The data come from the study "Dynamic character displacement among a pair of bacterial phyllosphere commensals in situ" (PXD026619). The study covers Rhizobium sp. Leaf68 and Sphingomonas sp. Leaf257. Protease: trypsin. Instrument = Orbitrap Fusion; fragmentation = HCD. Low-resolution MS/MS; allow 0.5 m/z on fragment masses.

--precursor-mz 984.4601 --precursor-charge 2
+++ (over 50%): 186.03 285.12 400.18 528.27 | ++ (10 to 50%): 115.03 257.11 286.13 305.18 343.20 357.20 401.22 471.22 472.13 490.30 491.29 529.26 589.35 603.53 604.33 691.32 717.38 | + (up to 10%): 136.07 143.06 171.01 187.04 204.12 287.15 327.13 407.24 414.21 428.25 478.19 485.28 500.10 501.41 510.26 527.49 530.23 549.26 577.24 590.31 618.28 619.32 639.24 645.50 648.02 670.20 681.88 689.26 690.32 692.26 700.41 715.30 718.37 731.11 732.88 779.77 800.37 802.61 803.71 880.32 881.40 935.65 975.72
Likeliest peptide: [+43.0058]-AAVDAGYAPNDYQVGQTGK
P(correct): 0.90
Mods: carbamylation on the N-terminus
Calculated monoisotopic mass: 1966.9021 Da
Explained intensity: 65%
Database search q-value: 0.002
Order not fixed by the main ion series: A8-D11, G15-Q16, G18-K19
Peak identities:
mz,ion
204.12,y2
305.18,y3
490.30,y5
589.35,y6
717.38,y7
880.32,y8
115.03,b1
186.03,b2
285.12,b3
400.18,b4
471.22,b5
528.27,b6
691.32,b7
700.41,y7-NH3
510.26,b6-H2O
257.11,a3
136.07,imm. Y
401.22,b4 isotope
472.13,b5 isotope
529.26,b6 isotope
590.31,y6 isotope
692.26,b7 isotope
718.37,y7 isotope